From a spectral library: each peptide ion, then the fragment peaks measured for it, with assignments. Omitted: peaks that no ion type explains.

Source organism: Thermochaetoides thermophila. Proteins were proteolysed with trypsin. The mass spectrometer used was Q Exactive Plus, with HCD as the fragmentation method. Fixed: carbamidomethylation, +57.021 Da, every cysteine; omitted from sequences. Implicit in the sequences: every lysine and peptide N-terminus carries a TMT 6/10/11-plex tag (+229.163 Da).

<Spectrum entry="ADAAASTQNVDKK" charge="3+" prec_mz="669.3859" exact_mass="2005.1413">
<masses>230.170 273.212 301.206 367.269 376.274 416.233 424.784 459.276 474.319 487.270 531.333 558.306 595.363 601.350 629.344 645.893 663.386 663.714 688.384 689.407 698.366 716.378 724.925 733.533 760.445 787.456 795.962 799.413 815.944 817.417 848.556 853.477 945.481 947.629 1059.522 1061.673 1158.593 1172.707 1189.727 1273.620 1377.808</masses>
<heights>69 10 15 100 23 46 5 5 8 21 11 28 16 5 37 8 27 70 4 15 8 20 13 23 18 6 60 8 17 11 32 30 7 10 14 13 8 5 5 46 6</heights>
<ion>"tag ion" "a1" "b1" "y2²⁺" "y1" "b2" "y3²⁺" "a3" "y4²⁺" "b3" "y5²⁺" "b4" "y6²⁺" "a5" "b5" "y7²⁺" "precursor-H2O³⁺" "precursor-NH3³⁺" "a6" "y8²⁺" "b6-H2O" "b6" "y9²⁺" "y2" "y10²⁺" "y11-NH3²⁺" "y11²⁺" "b7-H2O" "b12²⁺" "b7" "y3" "y12²⁺" "b8" "y4" "b9" "y5" "b10" "y6-NH3" "y6" "b11" "y8"</ion>
</Spectrum>
Assignment confidence: 0.99

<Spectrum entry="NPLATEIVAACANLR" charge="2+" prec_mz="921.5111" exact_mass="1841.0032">
<masses>175.119 230.169 282.180 316.217 344.212 441.264 473.281 512.269 526.355 537.321 554.349 625.388 704.348 726.434 775.387 855.481 874.456 968.560 987.534 1067.629 1116.586 1217.622 1288.664 1352.706 1498.799</masses>
<heights>24 91 5 30 100 12 5 5 10 4 25 17 9 7 11 16 19 10 15 9 10 15 12 4 19</heights>
<ion>"y1" "tag ion" "int(PLA)" "a1" "b1" "b2" "y4" "int(PLATE)" "a3" "b3-NH3" "b3" "b4" "y6" "b5" "y7" "b6" "y8" "b7" "y9" "b8" "y10" "y11" "y12" "b11-NH3" "y14"</ion>
</Spectrum>
Assignment confidence: 0.99

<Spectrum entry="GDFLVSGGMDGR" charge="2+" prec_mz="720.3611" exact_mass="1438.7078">
<masses>104.053 112.087 120.080 158.092 175.119 202.082 215.113 230.170 232.140 259.196 287.191 330.140 347.166 361.116 402.217 461.181 521.292 535.229 549.286 575.222 592.249 634.375 662.258 662.370 679.282 711.355 733.445 761.439 778.350 830.461 848.471 891.434 905.493 962.513 1038.502 1065.561 1093.553 1153.531 1208.580</masses>
<heights>3 4 3 9 13 3 7 28 100 2 4 6 2 2 41 2 5 2 23 3 8 11 5 48 17 13 7 36 13 3 13 12 7 16 37 3 7 6 48</heights>
<ion>"M immonium" "R-NH3 immonium" "F immonium" "y1-NH3" "y1" "int(SGG)" "y2-NH3" "tag ion" "y2" "a1" "b1" "y3-NH3" "y3" "int(GGMD)" "b2" "y4-NH3" "a3" "y5" "b3" "y6-NH3" "y6" "a4" "y7-NH3" "b4" "y7" "precursor-H2O²⁺" "a5" "b5" "y8" "b6-H2O" "b6" "y9" "b7" "b8" "y10" "a9" "b9" "y11" "b10"</ion>
</Spectrum>
Assignment confidence: 0.99